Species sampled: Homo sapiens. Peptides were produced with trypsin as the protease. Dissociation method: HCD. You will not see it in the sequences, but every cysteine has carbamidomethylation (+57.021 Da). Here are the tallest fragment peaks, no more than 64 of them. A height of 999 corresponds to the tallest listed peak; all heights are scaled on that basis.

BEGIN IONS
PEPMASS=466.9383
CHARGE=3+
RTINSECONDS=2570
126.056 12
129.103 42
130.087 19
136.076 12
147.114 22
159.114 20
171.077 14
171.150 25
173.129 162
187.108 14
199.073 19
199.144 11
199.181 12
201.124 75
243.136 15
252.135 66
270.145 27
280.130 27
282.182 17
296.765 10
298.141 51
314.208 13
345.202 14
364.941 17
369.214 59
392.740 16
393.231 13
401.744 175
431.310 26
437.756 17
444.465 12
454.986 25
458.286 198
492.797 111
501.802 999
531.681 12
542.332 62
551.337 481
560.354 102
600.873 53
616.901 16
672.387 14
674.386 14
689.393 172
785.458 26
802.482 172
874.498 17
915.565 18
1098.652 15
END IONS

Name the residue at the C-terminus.
Lysine [K].

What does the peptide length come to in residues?
The peptide is 12 residues long.

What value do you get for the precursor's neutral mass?
Mass (neutral) 1397.793 Da, computed as (m/z − 1.00728) × 3.

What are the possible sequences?
(pyro)-QSVVSLLEERKK, 0.99

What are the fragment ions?
y8++ = 501.802 | y9++ = 551.337 | y7++ = 458.286 | y6++ = 401.744 | y5+ = 689.393 | y6+ = 802.482 | int(SL-CO) = 173.129 | y8-H2O++ = 492.797 | y4+ = 560.354 | int(SL) = 201.124 | y10++ = 600.873 | b3+ = 298.141 | y1-H2O+ = 129.103 | a3+ = 270.145 | b3-H2O+ = 280.130 | y3+ = 431.310 | y6-NH3+ = 785.458 | int(VV-CO) = 171.150 | y1+ = 147.114 | int(SV-CO) = 159.114 | y1-NH3+ = 130.087 | b2+ = 199.073 | y7+ = 915.565 | y6-H2O++ = 392.740 | int(LE) = 243.136 | a2+ = 171.077 | int(SV) = 187.108 | y5++ = 345.202 | int(SLL) = 314.208 | y6-NH3++ = 393.231 | int(VV) = 199.144

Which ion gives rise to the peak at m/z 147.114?
The signal at m/z 147.114 corresponds to y1+, namely the last residue (K), charge 1+.